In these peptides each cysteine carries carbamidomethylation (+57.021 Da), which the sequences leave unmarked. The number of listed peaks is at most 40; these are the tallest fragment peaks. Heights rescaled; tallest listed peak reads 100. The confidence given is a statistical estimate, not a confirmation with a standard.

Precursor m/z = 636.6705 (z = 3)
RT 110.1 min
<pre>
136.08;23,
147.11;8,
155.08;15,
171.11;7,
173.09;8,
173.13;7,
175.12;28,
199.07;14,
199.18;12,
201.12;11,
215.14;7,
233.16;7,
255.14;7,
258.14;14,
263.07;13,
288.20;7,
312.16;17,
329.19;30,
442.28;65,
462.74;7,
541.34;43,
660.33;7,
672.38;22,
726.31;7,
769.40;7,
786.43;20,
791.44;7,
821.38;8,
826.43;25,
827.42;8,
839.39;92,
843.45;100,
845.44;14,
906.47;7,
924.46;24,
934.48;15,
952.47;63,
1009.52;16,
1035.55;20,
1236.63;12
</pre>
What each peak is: 155.08 int GP | 171.11 int GL | 173.13 a2 | 175.12 y1 | 201.12 b2 | 255.14 y2-NH3 | 258.14 b3 | 312.16 b6++ | 329.19 y3 | 442.28 y4 | 541.34 y5 | 672.38 y6 | 769.40 y14++ | 786.43 y7 | 821.38 b8-H2O | 826.43 y8-NH3 | 839.39 b8 | 843.45 y8 | 845.44 y16-H2O++ | 952.47 b9 | 1236.63 b12
Sequence: LSGLHDTDIIGNMVLGPR (99%)
Formula: C82H138N24O26S; Calculated mass: 1906.9935 Da; Share of listed intensity explained: 74%

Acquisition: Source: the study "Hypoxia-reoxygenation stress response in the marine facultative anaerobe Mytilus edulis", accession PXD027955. organism=Mytilus edulis. Experimental condition: material: digestive gland mitochondria; extract: phosphoprotein enrichment; treatment: hypoxia-reoxygenation (10 min anoxia, 15 min reoxygenation). Proteins were digested with trypsin. Tandem mass spectra were obtained on Q Exactive.